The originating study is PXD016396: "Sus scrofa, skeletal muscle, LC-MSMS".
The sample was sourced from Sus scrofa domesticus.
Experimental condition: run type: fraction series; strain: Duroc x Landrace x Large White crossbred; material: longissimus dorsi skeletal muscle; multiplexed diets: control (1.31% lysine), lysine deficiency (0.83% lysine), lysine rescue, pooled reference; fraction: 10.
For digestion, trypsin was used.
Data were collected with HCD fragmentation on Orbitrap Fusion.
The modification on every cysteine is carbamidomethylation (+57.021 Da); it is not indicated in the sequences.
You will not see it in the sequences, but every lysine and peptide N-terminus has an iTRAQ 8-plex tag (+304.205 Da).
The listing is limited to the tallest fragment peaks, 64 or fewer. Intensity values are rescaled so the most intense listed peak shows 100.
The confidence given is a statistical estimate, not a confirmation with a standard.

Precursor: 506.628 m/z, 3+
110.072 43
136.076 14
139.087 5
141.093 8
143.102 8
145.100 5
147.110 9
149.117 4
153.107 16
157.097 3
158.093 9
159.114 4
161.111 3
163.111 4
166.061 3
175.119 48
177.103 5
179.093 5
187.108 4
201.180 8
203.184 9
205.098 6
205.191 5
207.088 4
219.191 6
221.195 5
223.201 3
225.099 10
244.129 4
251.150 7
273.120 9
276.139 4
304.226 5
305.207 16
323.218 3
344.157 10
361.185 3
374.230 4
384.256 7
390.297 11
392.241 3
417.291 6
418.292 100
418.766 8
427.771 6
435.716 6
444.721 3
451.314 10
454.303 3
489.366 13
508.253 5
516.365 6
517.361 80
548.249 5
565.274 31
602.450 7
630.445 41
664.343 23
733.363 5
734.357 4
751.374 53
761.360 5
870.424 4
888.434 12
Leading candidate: LVLHSVGFADR, probability 99%
Modifications: only the fixed ones | Chemical formula: C62[13C]7H112N19[15N]O18 | Matched intensity: 62% | Measured neutral mass: 1516.862 Da | Order not fixed by the main ion series: L1-V2, A9-D10
Annotation: {"110.07": "immonium H", "157.10": "int VG", "158.09": "y1-NH3", "159.11": "int SV-CO", "175.12": "y1", "177.10": "int GF-CO", "187.11": "int SV", "205.10": "int GF", "207.09": "int HS-H2O", "225.10": "int HS", "244.13": "int SVG", "251.15": "int LH", "273.12": "y2-NH3", "344.16": "y3-NH3", "361.19": "y3", "384.26": "b4^2", "418.77": "b5-H2O^2", "427.77": "b5^2", "435.72": "y8-H2O^2", "444.72": "y8^2", "489.37": "a2", "508.25": "y4", "517.36": "b2", "548.25": "y5-NH3", "565.27": "y5", "602.45": "a3", "630.45": "b3", "664.34": "y6", "733.36": "y7-H2O", "751.37": "y7", "870.42": "y8-H2O", "888.43": "y8"}